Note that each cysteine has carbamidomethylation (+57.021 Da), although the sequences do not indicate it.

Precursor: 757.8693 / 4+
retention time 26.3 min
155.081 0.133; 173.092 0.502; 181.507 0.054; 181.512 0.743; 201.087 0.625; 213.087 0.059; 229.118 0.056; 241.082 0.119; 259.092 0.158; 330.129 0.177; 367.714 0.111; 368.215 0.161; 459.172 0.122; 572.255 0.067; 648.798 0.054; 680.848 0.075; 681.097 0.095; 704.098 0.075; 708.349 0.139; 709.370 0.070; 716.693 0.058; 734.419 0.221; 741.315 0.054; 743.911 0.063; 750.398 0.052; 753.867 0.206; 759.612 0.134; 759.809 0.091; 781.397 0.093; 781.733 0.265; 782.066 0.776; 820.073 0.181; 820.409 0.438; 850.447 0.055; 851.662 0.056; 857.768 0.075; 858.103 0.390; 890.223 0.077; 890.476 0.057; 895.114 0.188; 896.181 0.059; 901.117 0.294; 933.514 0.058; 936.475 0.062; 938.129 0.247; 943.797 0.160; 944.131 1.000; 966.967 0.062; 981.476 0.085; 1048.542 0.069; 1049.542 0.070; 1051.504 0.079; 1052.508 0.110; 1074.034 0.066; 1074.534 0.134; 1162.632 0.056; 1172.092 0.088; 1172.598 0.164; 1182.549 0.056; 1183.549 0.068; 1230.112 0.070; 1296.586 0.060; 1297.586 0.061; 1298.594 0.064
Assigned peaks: 734.42 y7, 367.71 y7 2+, 936.48 y9, 1051.50 y10, 1182.55 y11, 1296.59 y12, 648.80 y12 2+, 781.40 y22 3+, 201.09 b2, 330.13 b3, 459.17 b4, 572.26 b5, 173.09 a2, 1183.55 y11 isotope, 1297.59 y12 isotope, 1298.59 y12 2nd isotope
Likeliest peptide: AEEELDPVTLHNSALINMDSDPTGGFKK [probable, 90%]
Mods: none
Formula: C130H206N34O47S
Intensity explained: 23%
Cleavages seen: 10 of 27
Source protein: Uncharacterized protein (CHLRE_07g342200v5, A8ITN7)
Location: 270-297
Protein's organism: Chlamydomonas reinhardtii
Measured neutral mass: 3027.448 Da

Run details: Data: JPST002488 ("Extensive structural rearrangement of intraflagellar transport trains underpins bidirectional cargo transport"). Taxonomy: Chlamydomonas reinhardtii. Sample conditions: strain: CC-4422 (dhc1b-3, mt+); genotype: dhc1b-3 temperature-sensitive dynein-2 heavy chain mutant; material: cilia; treatment: 34 °C for 10 hours, in situ DSSO cross-linking; medium: Tris-acetate-phosphate (TAP); extract: DSSO cross-linked peptides, size exclusion chromatography fraction; fraction: SEC A4. Enzymatic digestion was performed using trypsin. The instrument in this experiment was Orbitrap Eclipse.